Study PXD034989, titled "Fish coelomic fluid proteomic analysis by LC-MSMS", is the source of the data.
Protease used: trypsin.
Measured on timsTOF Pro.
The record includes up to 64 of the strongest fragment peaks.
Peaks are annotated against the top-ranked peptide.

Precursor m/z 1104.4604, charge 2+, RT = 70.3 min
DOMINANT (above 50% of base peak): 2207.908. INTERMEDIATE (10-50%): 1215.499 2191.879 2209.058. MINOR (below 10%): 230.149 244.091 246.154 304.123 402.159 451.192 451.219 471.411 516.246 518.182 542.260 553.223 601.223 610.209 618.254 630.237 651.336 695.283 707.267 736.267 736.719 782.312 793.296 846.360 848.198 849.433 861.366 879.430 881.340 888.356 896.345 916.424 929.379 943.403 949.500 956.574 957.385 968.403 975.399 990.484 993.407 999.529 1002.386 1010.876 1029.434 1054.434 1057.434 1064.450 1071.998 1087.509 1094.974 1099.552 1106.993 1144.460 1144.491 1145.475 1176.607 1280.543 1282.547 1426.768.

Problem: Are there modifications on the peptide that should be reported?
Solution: Yes; carbamidomethylation on C16.

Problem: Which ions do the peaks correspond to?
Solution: y2 +AR = 246.154, y6 = 695.283, y7 +S = 782.312, y8 +F = 929.379, y9 +Q = 1057.434, y10 +S = 1144.460, y11 +A = 1215.499, y15^2+ = 846.360, y17^2+ +ED = 968.403, b4 = 402.159, b7 +DFE = 793.296, b9 +SL = 993.407, b10 +A = 1064.450, b9-H2O = 975.399, parent = 2207.908

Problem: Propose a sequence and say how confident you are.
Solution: SGQEDFESLASQFSDC[Carbamidomethyl]SSAR
P(correct): 0.99

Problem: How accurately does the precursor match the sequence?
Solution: Error -0.5 ppm vs. calculated m/z 1104.4609.

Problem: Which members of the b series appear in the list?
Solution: b4, b7, b9 and b10.